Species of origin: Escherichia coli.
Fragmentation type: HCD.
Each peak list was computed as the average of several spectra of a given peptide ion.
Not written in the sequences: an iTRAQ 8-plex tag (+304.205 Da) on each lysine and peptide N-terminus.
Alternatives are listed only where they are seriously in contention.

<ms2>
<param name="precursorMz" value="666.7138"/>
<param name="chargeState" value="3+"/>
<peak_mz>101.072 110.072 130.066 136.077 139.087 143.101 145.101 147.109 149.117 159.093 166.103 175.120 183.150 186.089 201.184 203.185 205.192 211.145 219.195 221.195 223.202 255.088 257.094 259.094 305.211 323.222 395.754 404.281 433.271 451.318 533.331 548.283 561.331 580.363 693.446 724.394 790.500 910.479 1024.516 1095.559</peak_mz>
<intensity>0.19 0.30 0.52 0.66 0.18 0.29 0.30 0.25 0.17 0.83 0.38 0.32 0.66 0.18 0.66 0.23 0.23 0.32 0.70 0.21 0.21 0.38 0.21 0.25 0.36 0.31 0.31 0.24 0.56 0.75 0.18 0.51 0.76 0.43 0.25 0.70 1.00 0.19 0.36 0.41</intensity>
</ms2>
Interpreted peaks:
451.318 y1
580.363 y2
693.446 y3
790.500 y4
395.754 y4++
433.271 b1
561.331 b2
724.394 b3
910.479 b4
1024.516 b5
1095.559 b6
533.331 a2
183.150 internal LP-CO
186.089 internal NA
211.145 internal LP
101.072 imm(Q)
136.077 imm(Y)
159.093 imm(W)
305.211 whole tag
Top hit: QQYWNALPLEK (secure)
Matched intensity: 57% | Cleavages seen: 10 of 10 | From protein: UDP-N-acetylglucosamine--N-acetylmuramyl-(pentapeptide) pyrophosphoryl-undecaprenol N-acetylglucosamine transferase (murG, P17443) | Protein's organism: Escherichia coli | Residues the ladder does not order: none